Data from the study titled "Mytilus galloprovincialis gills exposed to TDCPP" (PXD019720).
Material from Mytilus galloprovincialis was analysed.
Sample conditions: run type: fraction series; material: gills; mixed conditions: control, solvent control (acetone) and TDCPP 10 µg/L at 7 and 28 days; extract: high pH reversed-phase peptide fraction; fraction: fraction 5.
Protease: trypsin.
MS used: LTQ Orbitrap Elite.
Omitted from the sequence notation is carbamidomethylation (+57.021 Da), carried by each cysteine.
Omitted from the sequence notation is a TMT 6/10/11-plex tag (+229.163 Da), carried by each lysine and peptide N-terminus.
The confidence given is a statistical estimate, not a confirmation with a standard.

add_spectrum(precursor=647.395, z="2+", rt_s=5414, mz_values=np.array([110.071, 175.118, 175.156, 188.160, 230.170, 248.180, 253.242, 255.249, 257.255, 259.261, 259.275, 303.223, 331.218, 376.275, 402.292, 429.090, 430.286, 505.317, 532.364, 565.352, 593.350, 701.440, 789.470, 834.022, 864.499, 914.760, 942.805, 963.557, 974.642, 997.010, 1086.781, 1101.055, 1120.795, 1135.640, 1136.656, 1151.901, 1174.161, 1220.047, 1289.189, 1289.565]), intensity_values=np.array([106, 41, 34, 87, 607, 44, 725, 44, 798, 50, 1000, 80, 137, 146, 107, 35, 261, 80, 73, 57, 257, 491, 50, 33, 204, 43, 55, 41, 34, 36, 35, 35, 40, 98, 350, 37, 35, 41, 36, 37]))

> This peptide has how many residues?
It has 7 residues.

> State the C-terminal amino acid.
Lysine (K)

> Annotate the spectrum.
376.275 -> y1, 505.317 -> y2, 701.440 -> y4, 864.499 -> y5, 331.218 -> b1, 430.286 -> b2, 593.350 -> b3, 789.470 -> b5, 303.223 -> a1, 402.292 -> a2, 565.352 -> a3, 230.170 -> cleaved tag

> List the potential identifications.
TVYPVEK - 95%